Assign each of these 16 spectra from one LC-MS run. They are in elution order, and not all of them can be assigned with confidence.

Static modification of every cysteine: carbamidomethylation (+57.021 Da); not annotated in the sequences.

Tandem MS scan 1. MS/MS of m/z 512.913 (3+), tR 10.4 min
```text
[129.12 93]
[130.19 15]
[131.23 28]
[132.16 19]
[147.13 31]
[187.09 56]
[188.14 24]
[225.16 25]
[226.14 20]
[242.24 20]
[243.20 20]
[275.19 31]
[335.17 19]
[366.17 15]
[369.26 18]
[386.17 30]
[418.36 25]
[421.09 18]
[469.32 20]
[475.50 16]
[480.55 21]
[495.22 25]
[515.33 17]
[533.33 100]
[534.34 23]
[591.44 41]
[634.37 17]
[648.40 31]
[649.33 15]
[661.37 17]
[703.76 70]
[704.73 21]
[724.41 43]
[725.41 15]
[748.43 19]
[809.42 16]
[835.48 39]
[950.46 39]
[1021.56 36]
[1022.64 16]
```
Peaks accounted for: 147.13 = y1 +K, 335.17 = y3 +ST, 533.33 = y5 +PT, 661.37 = y6 +K, 748.43 = y7 +S, 835.48 = y8 +S, 418.36 = y8++, 950.46 = y9 +D, 1021.56 = y10 +A, 591.44 = y11++ +C, 648.40 = y12++ +N, 242.24 = b2 +IQ, 129.12 = y1-H2O, 515.33 = y5-H2O, 225.16 = b2-NH3, 386.17 = b7-H2O++, 475.50 = y13+++ or y9++, 534.34 = y5 iso1, 1022.64 = y10 iso1
First choice: IQNCADSSKPTSTK
Reliability: 99%
Runners-up: none in contention

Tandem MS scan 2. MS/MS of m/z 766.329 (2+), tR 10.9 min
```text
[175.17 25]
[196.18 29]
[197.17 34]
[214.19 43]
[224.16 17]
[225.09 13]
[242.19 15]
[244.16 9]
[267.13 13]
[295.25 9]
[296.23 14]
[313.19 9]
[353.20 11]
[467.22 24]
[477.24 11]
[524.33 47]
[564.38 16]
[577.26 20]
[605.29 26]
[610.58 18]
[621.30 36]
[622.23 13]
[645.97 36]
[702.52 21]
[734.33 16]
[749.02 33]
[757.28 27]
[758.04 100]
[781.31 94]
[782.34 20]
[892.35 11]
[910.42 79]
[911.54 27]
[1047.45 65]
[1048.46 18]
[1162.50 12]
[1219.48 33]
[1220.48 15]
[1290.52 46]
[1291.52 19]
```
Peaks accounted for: 175.17 = y1 +R, 477.24 = y4 +SSQ, 564.38 = y5 +S, 621.30 = y6 +G, 781.31 = y7 +C, 910.42 = y8 +E, 1047.45 = y9 +H, 524.33 = y9++, 1162.50 = y10 +D, 1219.48 = y11 +G, 610.58 = y11++, 1290.52 = y12 +A, 645.97 = y12++, 702.52 = y13++ +L, 242.19 = b2 +QL, 313.19 = b3 +A, 892.35 = y8-H2O, 224.16 = b2-H2O, 295.25 = b3-H2O, 296.23 = b3-NH3, 353.20 = b4-NH3, 467.22 = b5-H2O, 605.29 = b6-NH3, 734.33 = b7-NH3, 214.19 = a2, 757.28 = p-H2O++, 782.34 = y7 iso1, 911.54 = y8 iso1, 1048.46 = y9 iso1, 1220.48 = y11 iso1, 1291.52 = y12 iso1
First choice: QLAGDHECGSSSQR
Reliability: 99%
Runners-up: none in contention

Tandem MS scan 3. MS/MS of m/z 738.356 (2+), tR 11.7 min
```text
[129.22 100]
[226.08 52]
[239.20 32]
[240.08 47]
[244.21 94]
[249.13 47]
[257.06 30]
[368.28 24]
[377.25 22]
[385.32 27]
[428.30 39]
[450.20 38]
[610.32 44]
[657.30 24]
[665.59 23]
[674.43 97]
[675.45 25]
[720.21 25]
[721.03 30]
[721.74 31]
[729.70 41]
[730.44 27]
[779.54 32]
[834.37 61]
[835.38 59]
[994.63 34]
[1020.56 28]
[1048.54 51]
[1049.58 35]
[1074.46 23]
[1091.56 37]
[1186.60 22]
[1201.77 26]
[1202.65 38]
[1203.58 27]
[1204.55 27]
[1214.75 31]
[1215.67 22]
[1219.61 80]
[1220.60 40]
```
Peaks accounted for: 244.21 = y2 +PK, 428.30 = y4 +PS, 834.37 = y8, 1091.56 = y10 +QE, 1219.61 = y11 +Q, 610.32 = y11++, 674.43 = y12++ +Q, 257.06 = b2 +KQ, 385.32 = b3 +Q, 1048.54 = b9, 129.22 = y1-H2O, 1074.46 = y10-NH3, 239.20 = b2-H2O, 240.08 = b2-NH3, 368.28 = b3-NH3, 1020.56 = a9, 1204.55 = a11, 665.59 = b12++ or y12-H2O++, 729.70 = p-H2O++, 1049.58 = b9 iso1, 1220.60 = y11 iso1
First choice: KQQQEPTGEPSPK with a sodium ion in place of a proton (+21.982 Da) (unlocalised)
Reliability: 90%
Runners-up: none in contention

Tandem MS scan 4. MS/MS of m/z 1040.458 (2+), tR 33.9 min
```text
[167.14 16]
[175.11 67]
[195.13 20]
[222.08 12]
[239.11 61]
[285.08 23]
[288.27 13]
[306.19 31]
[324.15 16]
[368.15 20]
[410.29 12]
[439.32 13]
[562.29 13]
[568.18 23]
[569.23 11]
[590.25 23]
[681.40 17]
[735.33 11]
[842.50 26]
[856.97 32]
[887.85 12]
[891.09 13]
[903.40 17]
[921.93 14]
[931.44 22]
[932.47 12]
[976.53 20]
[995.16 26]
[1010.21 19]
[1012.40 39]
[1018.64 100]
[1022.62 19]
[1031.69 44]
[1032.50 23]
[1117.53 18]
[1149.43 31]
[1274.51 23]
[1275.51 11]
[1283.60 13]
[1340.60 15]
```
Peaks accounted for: 175.11 = y1 +R, 288.27 = y2 +I, 1149.43 = y9, 856.97 = y14++, 239.11 = b2 +TH, 368.15 = b3 +E, 439.32 = b4 +A, 568.18 = b5 +E, 681.40 = b6 +I, 931.44 = b8 +VE(na), 1117.53 = b10 +GE, 735.33 = b13++ +NHT, 1283.60 = y10-NH3, 222.08 = b2-NH3, 903.40 = a8, 1340.60 = a12, 1031.69 = p-H2O++, 569.23 = b5 iso1, 932.47 = b8 iso1
First choice: THEAEIVEGENHTYCIR plus a sodium ion in place of a proton (+21.982 Da), site not determined
Reliability: 90%
Runners-up: none in contention

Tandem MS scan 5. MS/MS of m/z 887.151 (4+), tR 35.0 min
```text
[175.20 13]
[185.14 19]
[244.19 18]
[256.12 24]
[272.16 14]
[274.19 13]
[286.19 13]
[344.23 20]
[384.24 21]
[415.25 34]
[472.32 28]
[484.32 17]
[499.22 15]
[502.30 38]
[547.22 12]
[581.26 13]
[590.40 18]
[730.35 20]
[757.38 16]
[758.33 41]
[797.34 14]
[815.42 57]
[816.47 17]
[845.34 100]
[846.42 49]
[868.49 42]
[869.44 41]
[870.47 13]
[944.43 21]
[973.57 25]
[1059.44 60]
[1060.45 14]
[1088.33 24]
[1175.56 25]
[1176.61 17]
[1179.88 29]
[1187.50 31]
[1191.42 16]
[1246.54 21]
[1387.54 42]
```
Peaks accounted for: 590.40 = y5, 815.42 = y7 +PQ, 973.57 = y9 +GT, 1175.56 = y11 +SD, 1246.54 = y12 +A, 1179.88 = y23++, 286.19 = b2 +RE, 415.25 = b3 +E, 502.30 = b4 +S, 730.35 = b6 +PM, 845.34 = b7 +D, 944.43 = b8 +V, 1059.44 = b9 +D, 1187.50 = b10 +Q, 797.34 = y7-H2O, 581.26 = b5-H2O, 816.47 = y7 iso1, 846.42 = b7 iso1, 1060.45 = b9 iso1, 1176.61 = y11 iso1
First choice: REESPMDVDQPSPSAQDTQSIASDGTPQGEKEK via the M+1 peak
Reliability: 80%
Runners-up: none in contention

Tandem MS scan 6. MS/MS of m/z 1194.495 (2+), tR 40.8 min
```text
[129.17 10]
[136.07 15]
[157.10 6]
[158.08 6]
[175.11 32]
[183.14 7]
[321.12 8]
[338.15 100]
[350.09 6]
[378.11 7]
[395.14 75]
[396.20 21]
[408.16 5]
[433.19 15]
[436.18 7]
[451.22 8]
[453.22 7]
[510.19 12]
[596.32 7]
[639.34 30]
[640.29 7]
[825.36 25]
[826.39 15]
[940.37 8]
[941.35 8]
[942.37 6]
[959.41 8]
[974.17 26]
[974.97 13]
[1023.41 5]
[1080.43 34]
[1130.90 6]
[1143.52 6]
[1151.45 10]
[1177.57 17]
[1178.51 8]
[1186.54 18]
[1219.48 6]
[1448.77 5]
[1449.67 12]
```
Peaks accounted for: 175.11 = y1 +R, 395.14 = y3 +YG, 510.19 = y4 +D, 639.34 = y5 +E, 940.37 = y8 +DAD, 1130.90 = y19++, 1448.77 = b12, 157.10 = y1-H2O, 158.08 = y1-NH3, 378.11 = y3-NH3, 436.18 = a4, 825.36 = y7 or b7-NH3, 136.07 = imm. Y, 396.20 = y3 iso1, 640.29 = y5 iso1
First choice: KVVDYSQFQESDDADEDYGR plus a sodium ion in place of a proton (+21.982 Da), site not determined
Reliability: 40%
Runners-up: none in contention

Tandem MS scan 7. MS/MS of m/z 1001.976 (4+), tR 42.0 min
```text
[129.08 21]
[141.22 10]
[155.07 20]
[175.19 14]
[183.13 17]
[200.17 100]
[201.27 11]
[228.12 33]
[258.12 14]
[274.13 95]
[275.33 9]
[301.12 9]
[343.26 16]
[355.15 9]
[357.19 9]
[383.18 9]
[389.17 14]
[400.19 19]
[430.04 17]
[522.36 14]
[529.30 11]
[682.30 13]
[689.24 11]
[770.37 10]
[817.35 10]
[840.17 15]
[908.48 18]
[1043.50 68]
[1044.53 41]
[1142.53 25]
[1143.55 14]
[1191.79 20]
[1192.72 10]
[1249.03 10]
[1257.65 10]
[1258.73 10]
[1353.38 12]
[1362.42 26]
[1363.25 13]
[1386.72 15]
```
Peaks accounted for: 175.19 = y1 +R, 274.13 = y2 +V, 389.17 = y3 +D, 689.24 = y6 +GKD, 817.35 = y7 +Q, 1043.50 = y9 +PE, 522.36 = y9++, 1142.53 = y10 +V, 1257.65 = y11 +D, 1386.72 = y12 +E, 1191.79 = y21++, 1249.03 = y22++ +N(deam), 1362.42 = y24++ +PE, 228.12 = b2 +NI, 400.19 = b4 +DG, 383.18 = b4-NH3, 200.17 = a2, 343.26 = b3 or b7++, 908.48 = y16++ or y24+++, 1044.53 = y9 iso1, 1143.55 = y10 iso1, 1258.73 = y11 iso1
First choice: NIDGIGDQEVIKPEN(deam)GEHQDSTLKEDVPEQGKDDVR
Reliability: 85%
Runners-up: none in contention

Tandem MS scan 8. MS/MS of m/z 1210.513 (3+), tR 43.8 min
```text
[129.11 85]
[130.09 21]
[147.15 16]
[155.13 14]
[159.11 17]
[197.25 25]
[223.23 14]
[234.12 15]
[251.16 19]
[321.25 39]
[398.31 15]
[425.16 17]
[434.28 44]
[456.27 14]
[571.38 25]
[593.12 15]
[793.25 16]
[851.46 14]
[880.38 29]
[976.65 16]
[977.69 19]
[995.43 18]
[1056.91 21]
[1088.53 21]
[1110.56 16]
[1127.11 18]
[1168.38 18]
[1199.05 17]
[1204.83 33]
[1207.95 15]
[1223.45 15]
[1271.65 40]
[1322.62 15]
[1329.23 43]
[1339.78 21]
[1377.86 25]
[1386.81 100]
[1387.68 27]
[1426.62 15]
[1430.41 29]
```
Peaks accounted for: 147.15 = y1 +K, 234.12 = y2 +S, 321.25 = y3 +S, 434.28 = y4 +L, 571.38 = y5 +H, 995.43 = y8 +D(na)WT, 1110.56 = y9 +D, 1426.62 = y13, 1430.41 = y25++, 1339.78 = b12, 1386.81 = b25++, 129.11 = y1-H2O, 1322.62 = y12-NH3, 1377.86 = b25-H2O++, 1204.83 = p-H2O+++, 159.11 = imm. W
First choice: KIALESEGRPEEQMESDNCSGGDDDWTHLSSK, carrying a sodium ion in place of a proton (+21.982 Da) at an undetermined site
Reliability: 40%
Runners-up: none in contention

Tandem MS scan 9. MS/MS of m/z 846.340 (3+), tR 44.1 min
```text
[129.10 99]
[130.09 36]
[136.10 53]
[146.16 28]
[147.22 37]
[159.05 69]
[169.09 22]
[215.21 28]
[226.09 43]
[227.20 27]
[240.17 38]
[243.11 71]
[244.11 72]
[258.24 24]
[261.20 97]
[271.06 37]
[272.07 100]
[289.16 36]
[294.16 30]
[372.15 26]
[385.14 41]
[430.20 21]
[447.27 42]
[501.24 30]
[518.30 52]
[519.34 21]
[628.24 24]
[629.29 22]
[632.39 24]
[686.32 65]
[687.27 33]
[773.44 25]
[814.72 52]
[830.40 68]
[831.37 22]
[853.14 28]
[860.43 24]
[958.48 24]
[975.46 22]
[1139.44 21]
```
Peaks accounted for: 147.22 = y1 +K, 261.20 = y2 +N, 447.27 = y3 +W, 518.30 = y4 +A, 686.32 = y6 +PA, 773.44 = y7 +S, 860.43 = y8 +S, 975.46 = y9 +D, 289.16 = b2 +QC, 129.10 = y1-H2O, 243.11 = y2-H2O, 430.20 = y3-NH3, 501.24 = y4-NH3, 958.48 = y9-NH3, 272.07 = b2-NH3, 830.40 = b15-H2O++, 136.10 = imm. Y, 159.05 = imm. W, 519.34 = y4 iso1, 687.27 = y6 iso1
First choice: QCLEDSDAGASNEYDSSPAAWNK with a sodium ion in place of a proton (+21.982 Da); the site is not settled
Reliability: 40%
Runners-up: none in contention

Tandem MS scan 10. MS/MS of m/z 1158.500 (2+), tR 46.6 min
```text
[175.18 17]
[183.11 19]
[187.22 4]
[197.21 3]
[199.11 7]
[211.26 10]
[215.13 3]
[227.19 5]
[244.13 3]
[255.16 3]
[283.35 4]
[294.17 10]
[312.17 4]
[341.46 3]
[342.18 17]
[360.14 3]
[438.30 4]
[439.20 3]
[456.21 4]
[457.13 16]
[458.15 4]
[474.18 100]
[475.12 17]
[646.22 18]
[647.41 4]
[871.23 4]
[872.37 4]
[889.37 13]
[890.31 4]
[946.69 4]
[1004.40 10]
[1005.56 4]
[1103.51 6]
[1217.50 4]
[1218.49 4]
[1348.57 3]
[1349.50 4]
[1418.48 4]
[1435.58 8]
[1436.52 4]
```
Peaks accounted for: 175.18 = y1 +R, 474.18 = y4 +PSD, 646.22 = y6 +GD, 889.37 = y8 +QD, 1004.40 = y9 +D, 1103.51 = y10 +V, 1217.50 = y11 +N, 1348.57 = y12 +M, 1435.58 = y13 +S, 215.13 = b2 +LT, 312.17 = b3 +P, 360.14 = y3-NH3, 456.21 = y4-H2O, 457.13 = y4-NH3, 1418.48 = y13-NH3, 197.21 = b2-H2O, 294.17 = b3-H2O, 187.22 = a2, 458.15 = y4-NH3 iso1, 475.12 = y4 iso1, 647.41 = y6 iso1, 890.31 = y8 iso1, 1005.56 = y9 iso1, 1218.49 = y11 iso1, 1436.52 = y13 iso1
First choice: LTPLPEDN(deam)SMNVDQDGDPSDR
Reliability: 55%
Runners-up: LTPLPEDNSMN(deam)VDQDGDPSDR - 40%

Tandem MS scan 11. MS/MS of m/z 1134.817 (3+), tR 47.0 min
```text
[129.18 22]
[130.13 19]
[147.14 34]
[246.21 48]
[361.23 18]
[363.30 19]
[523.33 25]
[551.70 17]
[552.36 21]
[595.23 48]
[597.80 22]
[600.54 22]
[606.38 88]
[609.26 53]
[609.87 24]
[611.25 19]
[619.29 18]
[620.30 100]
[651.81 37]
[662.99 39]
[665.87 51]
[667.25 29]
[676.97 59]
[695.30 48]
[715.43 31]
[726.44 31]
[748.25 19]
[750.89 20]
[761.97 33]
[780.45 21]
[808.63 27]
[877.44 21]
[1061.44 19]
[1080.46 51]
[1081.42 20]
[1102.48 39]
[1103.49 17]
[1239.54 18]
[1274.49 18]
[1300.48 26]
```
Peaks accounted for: 147.14 = y1 +K, 246.21 = y2 +V, 361.23 = y3 +D, 619.29 = y5 +EE, 748.25 = y6 +E, 877.44 = y7 +E, 695.30 = b7, 1080.46 = b11, 609.26 = b12++ +H, 715.43 = b14++ +LV, 750.89 = b15++ +A, 129.18 = y1-H2O, 667.25 = a7, 780.45 = a8, 665.87 = b13++ or b19+++, 1081.42 = b11 iso1
First choice: CGSGPVHISGQHLVAVEEDAESEDEEEEDVK and a sodium ion in place of a proton (+21.982 Da), position not fixed by the fragments
Reliability: 40%
Runners-up: none in contention

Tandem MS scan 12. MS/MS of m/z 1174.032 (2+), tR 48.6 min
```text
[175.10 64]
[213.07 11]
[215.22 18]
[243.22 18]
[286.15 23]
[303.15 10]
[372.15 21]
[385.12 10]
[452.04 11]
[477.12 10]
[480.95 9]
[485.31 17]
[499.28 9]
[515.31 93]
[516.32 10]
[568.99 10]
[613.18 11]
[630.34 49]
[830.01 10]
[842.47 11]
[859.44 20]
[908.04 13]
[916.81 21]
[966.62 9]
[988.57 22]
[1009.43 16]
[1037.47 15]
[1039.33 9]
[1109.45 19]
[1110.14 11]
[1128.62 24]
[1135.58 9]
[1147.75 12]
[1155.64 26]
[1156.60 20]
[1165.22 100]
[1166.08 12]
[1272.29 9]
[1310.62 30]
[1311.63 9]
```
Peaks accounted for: 175.10 = y1 +R, 303.15 = y2 +Q, 515.31 = y4 +LV, 630.34 = y5 +D, 859.44 = y7 +ND, 1310.62 = y11, 1109.45 = y18++, 243.22 = b2 +EI, 372.15 = b3 +E, 485.31 = b4 +L, 1037.47 = b8, 286.15 = y2-NH3, 842.47 = y7-NH3, 1155.64 = y10-H2O, 215.22 = a2, 1009.43 = a8, 988.57 = y8 or y16++, 1165.22 = p-H2O++, 516.32 = y4 iso1, 1156.60 = y10-H2O iso1, 1311.63 = y11 iso1
First choice: EIELLCQEHGQENDDLVQR with a sodium ion in place of a proton (+21.982 Da) (unlocalised)
Reliability: 90%
Runners-up: none in contention

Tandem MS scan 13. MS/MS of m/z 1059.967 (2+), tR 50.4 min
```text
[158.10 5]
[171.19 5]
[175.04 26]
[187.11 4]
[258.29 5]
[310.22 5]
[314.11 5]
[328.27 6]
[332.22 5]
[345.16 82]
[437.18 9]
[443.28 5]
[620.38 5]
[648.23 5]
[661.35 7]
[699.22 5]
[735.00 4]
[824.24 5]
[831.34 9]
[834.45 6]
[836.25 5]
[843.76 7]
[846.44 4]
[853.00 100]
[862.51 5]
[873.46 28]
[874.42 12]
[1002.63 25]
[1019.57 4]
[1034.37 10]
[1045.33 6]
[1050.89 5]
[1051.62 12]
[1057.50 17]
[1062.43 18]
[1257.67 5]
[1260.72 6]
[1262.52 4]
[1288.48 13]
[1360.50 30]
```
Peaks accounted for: 175.04 = y1 +R, 345.16 = y3 +GL, 831.34 = y7, 1057.50 = y9 +PE, 1257.67 = y11 +AE, 1002.63 = y19++, 187.11 = b2 +DA, 437.18 = b4 +LD(na), 1062.43 = b11, 1288.48 = b13 +PE, 158.10 = y1-NH3, 328.27 = y3-NH3, 443.28 = y4-NH3, 620.38 = y11-H2O++, 1045.33 = b11-NH3, 834.45 = a9, 1034.37 = a11, 1050.89 = p-H2O++, 1051.62 = p-NH3++
First choice: DALDGPAAEAEPEHSFDGLR, carrying a sodium ion in place of a proton (+21.982 Da) at an undetermined site
Reliability: 40%
Runners-up: none in contention

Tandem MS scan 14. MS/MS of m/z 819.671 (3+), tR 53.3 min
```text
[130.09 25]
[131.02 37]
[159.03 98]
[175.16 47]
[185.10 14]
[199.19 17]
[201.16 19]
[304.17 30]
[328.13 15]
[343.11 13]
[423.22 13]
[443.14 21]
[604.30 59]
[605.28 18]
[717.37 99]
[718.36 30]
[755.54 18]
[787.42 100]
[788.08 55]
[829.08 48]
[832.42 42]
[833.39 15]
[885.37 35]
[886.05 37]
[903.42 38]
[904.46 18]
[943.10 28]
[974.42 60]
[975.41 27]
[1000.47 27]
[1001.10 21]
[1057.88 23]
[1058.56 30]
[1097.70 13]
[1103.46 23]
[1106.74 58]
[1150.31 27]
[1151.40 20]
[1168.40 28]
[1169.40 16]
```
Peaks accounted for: -
First choice: unknown

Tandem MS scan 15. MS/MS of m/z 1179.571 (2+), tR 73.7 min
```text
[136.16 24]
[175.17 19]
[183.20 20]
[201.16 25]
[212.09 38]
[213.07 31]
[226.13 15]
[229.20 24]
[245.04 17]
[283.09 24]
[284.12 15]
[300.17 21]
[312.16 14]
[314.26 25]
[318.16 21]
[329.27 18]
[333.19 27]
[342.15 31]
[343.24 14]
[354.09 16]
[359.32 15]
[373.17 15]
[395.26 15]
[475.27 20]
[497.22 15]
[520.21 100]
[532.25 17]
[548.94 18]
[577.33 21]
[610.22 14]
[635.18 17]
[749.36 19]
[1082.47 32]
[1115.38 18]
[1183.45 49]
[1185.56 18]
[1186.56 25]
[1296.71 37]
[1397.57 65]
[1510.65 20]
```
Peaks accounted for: 175.17 = y1 +R, 635.18 = y6, 1082.47 = y10, 1183.45 = y11 +T, 1296.71 = y12 +L, 1397.57 = y13 +T, 1510.65 = y14 +L, 318.16 = b3 +YGP, 577.33 = b6 +MAG, 245.04 = y2-NH3, 300.17 = b3-H2O, 520.21 = y5 or b5
First choice: YGPMAGGTLLTLTGNYLN(deam)SGNSR
Reliability: 80%
Runners-up: none in contention

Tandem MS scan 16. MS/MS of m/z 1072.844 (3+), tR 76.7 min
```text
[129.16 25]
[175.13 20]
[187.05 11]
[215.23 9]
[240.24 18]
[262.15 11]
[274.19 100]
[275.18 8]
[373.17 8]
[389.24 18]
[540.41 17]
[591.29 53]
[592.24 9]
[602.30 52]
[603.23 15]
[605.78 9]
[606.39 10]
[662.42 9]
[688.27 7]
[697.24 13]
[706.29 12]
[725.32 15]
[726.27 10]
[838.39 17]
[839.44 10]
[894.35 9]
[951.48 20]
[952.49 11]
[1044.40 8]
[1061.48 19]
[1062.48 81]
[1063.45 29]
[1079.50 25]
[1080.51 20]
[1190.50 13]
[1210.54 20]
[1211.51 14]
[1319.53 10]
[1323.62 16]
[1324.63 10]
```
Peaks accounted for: 175.13 = y1 +R, 274.19 = y2 +V, 389.24 = y3 +D, 591.29 = y5 +SD, 706.29 = y6 +N(deam), 894.35 = y8 +ST, 1062.48 = y10 +PA, 1190.50 = y11 +K, 1319.53 = y12 +E, 215.23 = b2 +DV, 725.32 = b6, 838.39 = b7 +L, 951.48 = b8 +L, 1079.50 = b9 +Q, 540.41 = b9++, 1210.54 = b10 +M, 605.78 = b10++, 1323.62 = b11 +L, 662.42 = b11++, 688.27 = y6-H2O, 1044.40 = y10-H2O, 1061.48 = b9-H2O, 187.05 = a2, 592.24 = y5 iso1, 839.44 = b7 iso1, 952.49 = b8 iso1, 1063.45 = y10 iso1, 1080.51 = b9 iso1, 1211.51 = b10 iso1, 1324.63 = b11 iso1
First choice: DVMQNHLLQMLCLVAMEKPASTN(deam)SDDVR
Reliability: 98%
Runners-up: none in contention

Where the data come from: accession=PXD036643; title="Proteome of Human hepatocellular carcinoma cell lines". Biological source: Homo sapiens. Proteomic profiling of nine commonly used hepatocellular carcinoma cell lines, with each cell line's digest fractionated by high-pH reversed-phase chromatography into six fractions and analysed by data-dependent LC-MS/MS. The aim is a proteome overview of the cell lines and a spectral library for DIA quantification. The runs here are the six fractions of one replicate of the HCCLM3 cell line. Digestion protease: trypsin. These are HCD spectra acquired on Q Exactive HF. The fragment scans are low resolution (about ±0.5 m/z).